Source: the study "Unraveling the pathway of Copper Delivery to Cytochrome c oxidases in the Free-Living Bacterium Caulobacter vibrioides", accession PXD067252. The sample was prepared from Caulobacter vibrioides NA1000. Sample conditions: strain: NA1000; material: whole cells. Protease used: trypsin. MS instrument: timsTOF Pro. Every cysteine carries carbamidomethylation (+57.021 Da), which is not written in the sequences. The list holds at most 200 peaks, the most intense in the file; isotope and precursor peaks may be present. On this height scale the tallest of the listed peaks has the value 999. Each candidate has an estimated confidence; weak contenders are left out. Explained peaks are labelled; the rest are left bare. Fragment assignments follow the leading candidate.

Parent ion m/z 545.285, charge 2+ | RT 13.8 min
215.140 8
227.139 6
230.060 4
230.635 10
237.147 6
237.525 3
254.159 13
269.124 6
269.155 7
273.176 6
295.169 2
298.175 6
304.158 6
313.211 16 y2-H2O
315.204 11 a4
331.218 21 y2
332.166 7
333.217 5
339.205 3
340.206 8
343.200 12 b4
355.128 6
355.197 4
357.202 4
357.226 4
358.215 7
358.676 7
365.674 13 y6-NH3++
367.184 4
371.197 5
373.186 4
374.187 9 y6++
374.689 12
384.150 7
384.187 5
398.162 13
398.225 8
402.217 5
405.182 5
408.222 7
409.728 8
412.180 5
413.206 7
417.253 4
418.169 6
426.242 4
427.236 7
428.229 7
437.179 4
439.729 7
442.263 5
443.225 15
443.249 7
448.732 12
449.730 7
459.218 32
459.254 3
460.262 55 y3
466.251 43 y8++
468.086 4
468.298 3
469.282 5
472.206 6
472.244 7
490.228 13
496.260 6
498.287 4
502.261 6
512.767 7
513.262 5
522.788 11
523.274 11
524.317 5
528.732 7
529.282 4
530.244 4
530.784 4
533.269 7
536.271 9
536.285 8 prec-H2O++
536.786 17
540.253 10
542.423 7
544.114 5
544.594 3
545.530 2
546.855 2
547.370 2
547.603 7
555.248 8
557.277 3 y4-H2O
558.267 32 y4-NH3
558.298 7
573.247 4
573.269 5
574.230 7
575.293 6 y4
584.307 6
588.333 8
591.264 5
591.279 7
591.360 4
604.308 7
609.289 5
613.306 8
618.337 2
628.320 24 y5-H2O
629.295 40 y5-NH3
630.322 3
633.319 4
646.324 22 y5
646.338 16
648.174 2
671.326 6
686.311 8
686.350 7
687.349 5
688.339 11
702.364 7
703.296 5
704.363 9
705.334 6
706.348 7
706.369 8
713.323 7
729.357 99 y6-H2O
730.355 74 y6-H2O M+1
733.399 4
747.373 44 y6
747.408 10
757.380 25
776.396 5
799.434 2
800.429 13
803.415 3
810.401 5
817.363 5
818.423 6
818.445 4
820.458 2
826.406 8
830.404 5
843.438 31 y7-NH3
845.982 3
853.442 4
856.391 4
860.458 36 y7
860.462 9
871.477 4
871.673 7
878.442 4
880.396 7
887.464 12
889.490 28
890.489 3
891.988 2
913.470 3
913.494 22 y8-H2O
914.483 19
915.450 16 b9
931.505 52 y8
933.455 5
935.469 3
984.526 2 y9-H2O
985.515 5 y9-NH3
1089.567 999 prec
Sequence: SAALTADERR
Match confidence: firm
Close rivals: nothing close
Modifications: none
Theoretical neutral mass: 1088.5574 Da
Cleavages seen: 8 of 9
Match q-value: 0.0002
From protein: Chemoreceptor McpA (mcpA, Q00986)
Protein positions: 277-286
Protein's organism: Caulobacter vibrioides
Precursor neutral mass: 1088.555 Da
Order taken from the database: S1-A2